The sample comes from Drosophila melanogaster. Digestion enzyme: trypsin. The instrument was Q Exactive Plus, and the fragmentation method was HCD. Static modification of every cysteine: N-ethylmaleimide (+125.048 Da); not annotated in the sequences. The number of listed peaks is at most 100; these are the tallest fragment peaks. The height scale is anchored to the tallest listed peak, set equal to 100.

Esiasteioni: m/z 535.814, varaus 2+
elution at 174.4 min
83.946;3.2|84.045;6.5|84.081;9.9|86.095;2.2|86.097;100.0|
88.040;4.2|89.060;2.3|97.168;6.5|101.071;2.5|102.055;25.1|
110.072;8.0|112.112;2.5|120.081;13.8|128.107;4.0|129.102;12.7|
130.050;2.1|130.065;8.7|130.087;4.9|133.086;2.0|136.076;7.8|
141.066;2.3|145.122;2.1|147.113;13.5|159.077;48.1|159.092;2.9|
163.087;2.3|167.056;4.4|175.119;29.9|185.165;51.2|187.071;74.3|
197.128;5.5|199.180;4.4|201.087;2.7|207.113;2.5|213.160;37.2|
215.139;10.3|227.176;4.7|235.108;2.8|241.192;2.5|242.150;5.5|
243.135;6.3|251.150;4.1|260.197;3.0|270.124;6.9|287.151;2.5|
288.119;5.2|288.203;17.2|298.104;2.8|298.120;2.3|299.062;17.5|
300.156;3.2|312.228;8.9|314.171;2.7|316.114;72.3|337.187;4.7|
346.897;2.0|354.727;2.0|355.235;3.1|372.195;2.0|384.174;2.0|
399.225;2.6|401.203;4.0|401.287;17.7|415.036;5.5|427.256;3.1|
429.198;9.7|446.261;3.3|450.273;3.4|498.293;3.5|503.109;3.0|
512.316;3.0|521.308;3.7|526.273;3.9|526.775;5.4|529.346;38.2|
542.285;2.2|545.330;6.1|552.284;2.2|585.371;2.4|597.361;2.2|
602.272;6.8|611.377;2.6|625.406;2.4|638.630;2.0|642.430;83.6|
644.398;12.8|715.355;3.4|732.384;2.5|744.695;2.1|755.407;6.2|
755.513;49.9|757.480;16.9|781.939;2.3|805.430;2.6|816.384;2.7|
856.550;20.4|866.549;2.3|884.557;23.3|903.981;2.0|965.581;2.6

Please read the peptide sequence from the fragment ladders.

The precursor ion (m/z 535.814, charge 2+) has a neutral mass of 1069.613 Da.

y series, read from the C-terminus, starting from water plus a proton (19.018):
y1 175.119: +156.101 = R
y2 288.203: +113.084 = L/I
y3 401.287: +113.084 = L/I
y4 529.346: +128.059 = Q
y5 642.430: +113.084 = L/I
y6 755.513: +113.083 = L/I
y7 884.557: +129.044 = E
Beyond the last y ion, up to the whole peptide (MH+): 186.06 = a gap that fits W, or A + D, or E + G (order open)

b ions, from the N-terminus, starting at a proton (1.007):
b? 187.071: +186.064 = a gap that fits W, or A + D, or E + G (order open)
b? 316.114: +129.043 = E
b? 429.198: +113.084 = L/I
b? 542.285: +113.087 = L/I

So far the sequence reads [186.064]ELLQLLR, with masses in place of the unread parts. Leu and Ile weigh the same, so both are written L.

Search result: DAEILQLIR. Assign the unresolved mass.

DA accounts for the 186.064 gap (calc. 186.064).
The peptide's calculated mass is 1069.613 Da.

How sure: confident
Marked peaks: [(84.045, "immonium E-H2O"), (86.097, "immonium L/I"), (88.040, "a(1)"), (101.071, "immonium Q"), (102.055, "immonium E"), (159.077, "a(2)"), (175.119, "y(1)"), (187.071, "b(2)"), (199.180, "IL-CO internal"), (201.087, "AE internal"), (215.139, "EI-CO internal"), (227.176, "IL internal"), (242.150, "LQ internal"), (243.135, "EI internal"), (288.119, "a(3)"), (288.203, "y(2)"), (298.104, "b(3)-H2O"), (314.171, "AEI internal"), (316.114, "b(3)"), (355.235, "ILQ internal"), (401.203, "a(4)"), (401.287, "y(3)"), (427.256, "AEIL internal"), (429.198, "b(4)"), (512.316, "y(4)-NH3"), (529.346, "y(4)"), (542.285, "b(5)"), (625.406, "y(5)-NH3"), (642.430, "y(5)"), (755.513, "y(6)"), (866.549, "y(7)-H2O"), (884.557, "y(7)")]